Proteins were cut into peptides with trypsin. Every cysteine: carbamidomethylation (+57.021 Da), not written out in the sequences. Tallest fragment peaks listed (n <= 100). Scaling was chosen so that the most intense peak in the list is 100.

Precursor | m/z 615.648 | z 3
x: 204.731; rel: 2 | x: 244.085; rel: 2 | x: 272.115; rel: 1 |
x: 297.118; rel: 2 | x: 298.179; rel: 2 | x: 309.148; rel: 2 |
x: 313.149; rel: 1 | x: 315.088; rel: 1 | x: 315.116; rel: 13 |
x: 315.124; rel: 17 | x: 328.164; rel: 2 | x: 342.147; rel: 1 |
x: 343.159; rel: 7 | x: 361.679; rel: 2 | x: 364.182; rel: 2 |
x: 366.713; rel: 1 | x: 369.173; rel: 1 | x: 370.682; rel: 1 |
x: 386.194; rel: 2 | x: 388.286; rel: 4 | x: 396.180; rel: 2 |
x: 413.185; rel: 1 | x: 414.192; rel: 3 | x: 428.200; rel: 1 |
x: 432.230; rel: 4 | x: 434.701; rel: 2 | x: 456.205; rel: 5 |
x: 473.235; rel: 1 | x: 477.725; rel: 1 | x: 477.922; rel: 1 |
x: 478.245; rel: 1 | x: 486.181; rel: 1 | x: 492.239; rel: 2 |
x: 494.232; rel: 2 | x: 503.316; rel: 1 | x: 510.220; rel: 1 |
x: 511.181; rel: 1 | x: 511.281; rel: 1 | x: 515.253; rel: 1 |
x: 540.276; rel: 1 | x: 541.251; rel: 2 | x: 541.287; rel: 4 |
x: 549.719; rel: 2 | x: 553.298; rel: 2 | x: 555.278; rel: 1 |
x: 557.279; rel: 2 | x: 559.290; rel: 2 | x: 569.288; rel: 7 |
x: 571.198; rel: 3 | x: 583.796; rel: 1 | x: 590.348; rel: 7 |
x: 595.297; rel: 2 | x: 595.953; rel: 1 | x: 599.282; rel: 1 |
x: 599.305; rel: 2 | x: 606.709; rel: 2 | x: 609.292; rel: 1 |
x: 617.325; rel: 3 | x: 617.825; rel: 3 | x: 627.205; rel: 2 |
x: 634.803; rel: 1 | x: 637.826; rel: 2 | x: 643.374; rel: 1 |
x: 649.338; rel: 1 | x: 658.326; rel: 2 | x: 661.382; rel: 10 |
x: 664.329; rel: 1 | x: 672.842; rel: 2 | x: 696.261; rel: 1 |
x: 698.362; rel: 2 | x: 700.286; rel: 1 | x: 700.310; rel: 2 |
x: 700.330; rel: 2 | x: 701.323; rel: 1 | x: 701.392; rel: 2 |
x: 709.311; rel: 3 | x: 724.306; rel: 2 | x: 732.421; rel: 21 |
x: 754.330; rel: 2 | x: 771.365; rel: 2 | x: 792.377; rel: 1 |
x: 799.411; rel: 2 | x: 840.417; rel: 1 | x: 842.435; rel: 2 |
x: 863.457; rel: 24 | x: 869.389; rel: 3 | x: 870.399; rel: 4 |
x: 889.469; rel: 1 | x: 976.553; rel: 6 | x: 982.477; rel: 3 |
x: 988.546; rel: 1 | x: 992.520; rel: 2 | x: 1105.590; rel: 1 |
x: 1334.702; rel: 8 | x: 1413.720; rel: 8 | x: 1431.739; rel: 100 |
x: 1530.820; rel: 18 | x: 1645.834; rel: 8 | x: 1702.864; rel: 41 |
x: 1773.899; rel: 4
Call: AAGDVPTQEIMAASDKLK
P(correct): 0.99
Alternative assignments: none close
PTMs: none
Elemental formula: C78H133N21O28S
Explained intensity: 72%
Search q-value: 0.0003
Observed mass: 1843.922 Da
Annotation: y3 388.286 | y4 503.316 | y5 590.348 | y6 661.382 | y7 732.421 | y7++ 366.713 | y8 863.457 | y8++ 432.230 | y9 976.553 | y10 1105.590 | y10++ 553.298 | y11++ 617.325 | y12 1334.702 | y13 1431.739 | y14 1530.820 | y15 1645.834 | y16 1702.864 | y17 1773.899 | b4 315.124 | b5 414.192 | b9 869.389 | b10 982.477 | y6-H2O 643.374 | y13-H2O 1413.720 | b4-H2O 297.118 | b5-H2O 396.180 | internal AGDV 343.159 | internal GDVP 369.173 | internal PTQE 456.205 | internal PTQEI 569.288 | internal PTQEIM 700.330 | y11++ isotope 617.825